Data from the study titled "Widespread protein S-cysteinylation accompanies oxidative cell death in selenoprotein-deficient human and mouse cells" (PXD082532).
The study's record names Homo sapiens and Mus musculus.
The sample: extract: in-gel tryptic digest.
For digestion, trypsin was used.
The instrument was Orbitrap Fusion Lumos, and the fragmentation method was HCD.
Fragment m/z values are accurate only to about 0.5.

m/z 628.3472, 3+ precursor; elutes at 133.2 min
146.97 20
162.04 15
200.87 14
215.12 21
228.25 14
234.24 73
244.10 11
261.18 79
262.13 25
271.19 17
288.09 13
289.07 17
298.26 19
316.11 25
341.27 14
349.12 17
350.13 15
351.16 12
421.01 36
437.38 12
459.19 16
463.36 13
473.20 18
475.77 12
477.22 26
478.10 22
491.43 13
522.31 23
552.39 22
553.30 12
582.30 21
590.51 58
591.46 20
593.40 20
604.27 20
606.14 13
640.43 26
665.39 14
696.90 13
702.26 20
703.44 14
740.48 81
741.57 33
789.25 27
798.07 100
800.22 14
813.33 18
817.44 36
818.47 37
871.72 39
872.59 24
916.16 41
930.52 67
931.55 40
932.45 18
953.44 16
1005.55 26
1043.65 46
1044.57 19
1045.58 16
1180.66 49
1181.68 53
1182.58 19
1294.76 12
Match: [Acetyl]-VFDSLVHIINLLQDSK, more likely than not
Assigned peaks: {"y2+": 234.24, "a2+": 261.18, "b2-H2O+": 271.19, "b2+": 289.07, "y3+": 349.12, "b7++": 421.01, "y4-H2O+": 459.19, "b4-H2O+": 473.20, "y4+": 477.22, "y9++": 522.31, "b5+": 604.27, "y11++": 640.43, "y12++": 696.90, "y13++": 740.48, "y14++": 798.07, "y7+": 817.44, "y15++": 871.72, "y8+": 930.52, "y8+ isotope": 931.55, "b8+": 953.44, "y9+": 1043.65, "y9+ isotope": 1044.57, "y10+ or b10+": 1180.66}